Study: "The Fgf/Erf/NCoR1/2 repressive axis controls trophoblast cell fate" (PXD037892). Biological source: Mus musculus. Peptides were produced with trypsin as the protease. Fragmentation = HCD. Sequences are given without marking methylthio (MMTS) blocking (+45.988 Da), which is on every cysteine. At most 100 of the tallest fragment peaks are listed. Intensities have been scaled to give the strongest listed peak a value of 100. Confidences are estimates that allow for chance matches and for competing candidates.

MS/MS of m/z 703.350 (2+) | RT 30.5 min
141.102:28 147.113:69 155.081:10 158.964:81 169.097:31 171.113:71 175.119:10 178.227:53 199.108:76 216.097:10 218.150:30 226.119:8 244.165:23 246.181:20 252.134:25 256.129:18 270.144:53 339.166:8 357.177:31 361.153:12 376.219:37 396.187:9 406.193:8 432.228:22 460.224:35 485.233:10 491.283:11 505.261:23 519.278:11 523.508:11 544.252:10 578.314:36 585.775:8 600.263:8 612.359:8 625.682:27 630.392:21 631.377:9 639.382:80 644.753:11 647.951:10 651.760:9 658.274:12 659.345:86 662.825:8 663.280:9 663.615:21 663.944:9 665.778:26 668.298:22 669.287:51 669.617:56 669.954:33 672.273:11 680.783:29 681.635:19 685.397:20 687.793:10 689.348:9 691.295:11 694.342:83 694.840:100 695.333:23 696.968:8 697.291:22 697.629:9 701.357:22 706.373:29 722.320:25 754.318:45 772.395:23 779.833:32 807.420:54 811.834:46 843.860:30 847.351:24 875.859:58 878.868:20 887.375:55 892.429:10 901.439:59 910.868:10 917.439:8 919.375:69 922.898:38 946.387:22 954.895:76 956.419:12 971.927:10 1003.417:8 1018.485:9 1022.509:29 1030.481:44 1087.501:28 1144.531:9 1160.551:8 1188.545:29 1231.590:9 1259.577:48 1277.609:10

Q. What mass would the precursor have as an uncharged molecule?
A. M = (m/z − 1.00728) × 2 = 1404.685 Da.

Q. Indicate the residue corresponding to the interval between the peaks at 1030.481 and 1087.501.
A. The residue mass of glycine (G) is 57.021, which matches the gap of 57.020.

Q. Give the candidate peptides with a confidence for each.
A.
1. RSLGESAAEEGTAK (99%)

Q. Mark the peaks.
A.
ion	m/z
y1	147.113
y2	218.150
y4	376.219
y5	505.261
b7	701.357
b8	772.395
b9	901.439
b10	1030.481
b11	1087.501
b11²⁺	544.252
b12	1188.545
b13	1259.577
y13-H2O	1231.590
b12-H2O²⁺	585.775
a12	1160.551
prec-H2O²⁺	694.342
prec-NH3²⁺	694.840

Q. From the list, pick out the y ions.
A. y1, y2, y4 and y5.

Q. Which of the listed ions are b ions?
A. b7, b8, b9, b10, b11, b12 and b13.

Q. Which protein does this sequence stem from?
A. Ribonuclease P protein subunit p25 (Rpp25, Q91WE3), residues 171 to 184.

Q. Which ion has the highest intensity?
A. It is prec-NH3²⁺ at m/z 694.840: the whole peptide after loss of ammonia.